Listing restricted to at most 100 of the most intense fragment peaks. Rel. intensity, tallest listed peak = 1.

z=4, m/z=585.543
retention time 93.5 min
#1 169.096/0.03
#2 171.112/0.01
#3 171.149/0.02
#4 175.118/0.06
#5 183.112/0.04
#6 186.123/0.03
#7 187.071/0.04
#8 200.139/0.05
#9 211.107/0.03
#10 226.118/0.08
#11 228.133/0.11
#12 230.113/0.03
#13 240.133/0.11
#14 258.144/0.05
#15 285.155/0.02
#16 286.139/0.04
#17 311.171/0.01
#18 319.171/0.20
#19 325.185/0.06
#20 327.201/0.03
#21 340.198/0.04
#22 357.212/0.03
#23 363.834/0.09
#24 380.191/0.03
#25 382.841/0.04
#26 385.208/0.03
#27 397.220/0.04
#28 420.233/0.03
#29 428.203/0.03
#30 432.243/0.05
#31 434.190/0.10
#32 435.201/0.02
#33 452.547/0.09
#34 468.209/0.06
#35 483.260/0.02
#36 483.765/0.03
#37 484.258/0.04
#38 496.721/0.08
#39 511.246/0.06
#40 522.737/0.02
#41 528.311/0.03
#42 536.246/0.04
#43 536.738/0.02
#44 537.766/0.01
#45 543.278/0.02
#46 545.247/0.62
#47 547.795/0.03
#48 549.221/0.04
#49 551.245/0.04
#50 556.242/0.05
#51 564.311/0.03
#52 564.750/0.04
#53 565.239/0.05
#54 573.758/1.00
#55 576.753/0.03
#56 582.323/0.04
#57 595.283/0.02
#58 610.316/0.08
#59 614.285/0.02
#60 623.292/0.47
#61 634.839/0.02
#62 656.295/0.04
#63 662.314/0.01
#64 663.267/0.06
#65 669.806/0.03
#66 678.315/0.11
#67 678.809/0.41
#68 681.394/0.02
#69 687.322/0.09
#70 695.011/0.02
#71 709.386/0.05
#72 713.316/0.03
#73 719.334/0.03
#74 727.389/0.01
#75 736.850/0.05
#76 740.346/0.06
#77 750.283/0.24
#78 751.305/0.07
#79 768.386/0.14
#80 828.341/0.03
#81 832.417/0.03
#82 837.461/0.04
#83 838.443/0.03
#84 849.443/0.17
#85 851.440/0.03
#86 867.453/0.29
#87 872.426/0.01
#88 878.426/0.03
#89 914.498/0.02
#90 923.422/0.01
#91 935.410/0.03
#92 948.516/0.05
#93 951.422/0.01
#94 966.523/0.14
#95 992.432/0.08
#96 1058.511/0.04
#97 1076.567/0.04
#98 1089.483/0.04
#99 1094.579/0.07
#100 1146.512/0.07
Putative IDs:
#1 EKPQVGEVVQVGPGK(cam)SNDDGSR, moderate
Observed mass: 2338.143 Da
What each peak is: 573.758 y11^2, 545.247 y10^2, 623.292 y12^2, 678.809 y13-NH3^2, 867.453 b8, 319.171 y3, 849.443 b8-H2O, 768.386 b7, 966.523 b9, 678.315 y13-H2O^2, 228.133 int QV, 240.133 b2-H2O, 687.322 y13^2, 363.834 y10^3, 226.118 int PQ, 610.316 int PQVGEV, 992.432 y9, 496.721 y9^2, 1146.512 y11, 1094.579 b10, 511.246 int PQVGE, 325.185 int PQV, 663.267 y6, 175.118 y1, 468.209 y8^2, 948.516 b9-H2O, 736.850 y14^2, 200.139 int QV-CO, 258.144 b2, 565.239 y11-NH3^2, 564.750 y11-H2O^2, 1089.483 y10, 340.198 int PGK(cam), 286.139 int VGE, 582.323 b5, 1076.567 b10-H2O, 187.071 int GE, 656.295 int PGK(cam)SND, 549.221 y5, 397.220 int GPGK(cam), 536.246 y10-H2O^2, 382.841 y11^3, 564.311 b5-H2O, 169.096 b3-H2O^2, 483.765 b9^2, 385.208 int VGEV, 547.795 b10^2, 327.201 a3, 935.410 y8, 536.738 y10-NH3^2, 614.285 y12-H2O^2, 285.155 int QVG, 311.171 b6-H2O^2

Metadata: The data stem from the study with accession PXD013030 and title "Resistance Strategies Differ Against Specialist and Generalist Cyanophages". The sample: organism: Synechococcus; treatment: cyanophage infection. Digestion was done with trypsin. Instrument used: Q Exactive. Fragmentation used: HCD.